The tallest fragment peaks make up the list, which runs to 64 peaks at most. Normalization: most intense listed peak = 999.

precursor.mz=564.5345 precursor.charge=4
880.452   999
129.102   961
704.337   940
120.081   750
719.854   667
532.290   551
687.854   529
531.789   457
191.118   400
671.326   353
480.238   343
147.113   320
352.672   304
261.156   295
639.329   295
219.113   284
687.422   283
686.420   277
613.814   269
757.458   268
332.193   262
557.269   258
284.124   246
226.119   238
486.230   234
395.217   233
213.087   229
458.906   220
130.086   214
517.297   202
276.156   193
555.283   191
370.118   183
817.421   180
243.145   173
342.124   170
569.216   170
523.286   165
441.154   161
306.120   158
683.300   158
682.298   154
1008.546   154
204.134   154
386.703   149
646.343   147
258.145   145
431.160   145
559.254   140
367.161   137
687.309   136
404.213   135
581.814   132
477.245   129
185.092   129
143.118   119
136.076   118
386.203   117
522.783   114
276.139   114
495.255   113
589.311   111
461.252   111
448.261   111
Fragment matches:
| m/z | ion |
|---|---|
| 120.081 | immonium F |
| 129.102 | y1-H2O |
| 130.086 | y1-NH3 |
| 147.113 | y1 |
| 185.092 | internal PD-CO |
| 191.118 | a2 |
| 213.087 | internal PD |
| 219.113 | b2 |
| 243.145 | internal NK |
| 258.145 | y2-H2O |
| 276.139 | internal M[Oxidation]K |
| 276.156 | y2 |
| 284.124 | internal PDA |
| 352.672 | b6++ |
| 386.203 | y3-H2O |
| 404.213 | y3 |
| 431.160 | internal PDAM[Oxidation] |
| 461.252 | b4 |
| 477.245 | internal PHEI |
| 480.238 | y12+++ |
| 486.230 | internal NKQD |
| 517.297 | y4 |
| 559.254 | internal PDAM[Oxidation]K |
| 581.814 | y10-CH4SO++ |
| 589.311 | b5 |
| 613.814 | y10++ |
| 639.329 | y11-CH4SO++ |
| 646.343 | y5 |
| 671.326 | y11++ |
| 687.309 | b6-NH3 |
| 687.854 | y12-CH4SO++ |
| 704.337 | b6 |
| 719.854 | y12++ |
| 817.421 | b7 |
| 880.452 | y7 |
| 1008.546 | y8 |
Proposed sequence: FANKQDLPDAM[Oxidation]KPHEIQEK - 0.99
Modified residues: oxidation on M11
Precursor mass error: +1.6 ppm
Bonds covered: 14 of 18
Taxon: Homo sapiens
Measured neutral mass: 2254.109 Da
Stretches of unproven order: F1-A2, N3-K4, A10-M11, P13-H14

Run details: Sampled organism(s): Homo sapiens. Recorded for this sample: clinical group: histologically normal; time: adult; material: natural killer cells; extract: basic reversed-phase peptide fractionation; method: basic reversed-phase fractionation, LTQ Orbitrap Elite; fraction: 14. Tandem mass spectra were obtained by HCD.